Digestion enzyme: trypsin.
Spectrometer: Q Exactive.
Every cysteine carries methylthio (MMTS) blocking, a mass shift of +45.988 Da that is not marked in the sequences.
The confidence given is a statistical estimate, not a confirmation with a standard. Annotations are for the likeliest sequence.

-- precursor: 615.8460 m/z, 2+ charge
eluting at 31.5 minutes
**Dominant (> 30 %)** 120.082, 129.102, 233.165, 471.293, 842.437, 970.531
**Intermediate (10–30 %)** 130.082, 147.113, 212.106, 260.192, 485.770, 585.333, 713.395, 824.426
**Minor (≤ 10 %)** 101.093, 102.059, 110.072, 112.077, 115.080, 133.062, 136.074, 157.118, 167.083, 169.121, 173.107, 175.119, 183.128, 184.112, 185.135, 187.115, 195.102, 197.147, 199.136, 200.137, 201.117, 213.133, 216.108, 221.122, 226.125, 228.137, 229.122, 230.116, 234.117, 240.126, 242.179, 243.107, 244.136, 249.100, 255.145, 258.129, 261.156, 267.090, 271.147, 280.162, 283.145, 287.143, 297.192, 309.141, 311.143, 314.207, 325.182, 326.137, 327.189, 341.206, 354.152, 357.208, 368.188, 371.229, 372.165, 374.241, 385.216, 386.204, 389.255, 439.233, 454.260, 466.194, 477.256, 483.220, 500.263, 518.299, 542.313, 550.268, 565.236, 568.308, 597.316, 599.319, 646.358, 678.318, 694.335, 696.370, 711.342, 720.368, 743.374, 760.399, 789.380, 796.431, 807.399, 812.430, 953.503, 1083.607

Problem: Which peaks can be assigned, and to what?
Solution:
y(1) +K	147.113
y(3) +NI	374.241
y(4) +P	471.293
y(5) +N	585.333
y(6) +Q	713.395
y(7) +E	842.437
y(8) +K	970.531
y(8)++	485.770
y(9) +L	1083.607
y(9)++	542.313
b(2) +FL	261.156
b(3) +K	389.255
b(4) +E	518.299
b(5) +Q	646.358
b(6) +N	760.399
y(1)-H2O	129.102
y(3)-NH3	357.208
y(4)-NH3	454.260
y(5)-NH3	568.308
y(6)-NH3	696.370
y(7)-H2O	824.426
y(8)-NH3++	477.256
b(6)-NH3	743.374
a(2)	233.165
int. NI	228.137
int. QN	243.107
int. LKE	371.229
int. KEQ	386.204
int. NPNI	439.233
imm(F)	120.082

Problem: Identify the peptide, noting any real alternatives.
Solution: {"FLKEQNPNIK": 0.99}

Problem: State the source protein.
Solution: Cysteine synthase, chloroplastic/chromoplastic (O81155), residues 256 to 265; the same sequence is also encoded elsewhere (other genes: 3).

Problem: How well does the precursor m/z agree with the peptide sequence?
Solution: The mass error is +0.5 ppm, as the calculated m/z is 615.8457.

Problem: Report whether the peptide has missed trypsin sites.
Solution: The missed-cleavage count is 1, with no cut after K3.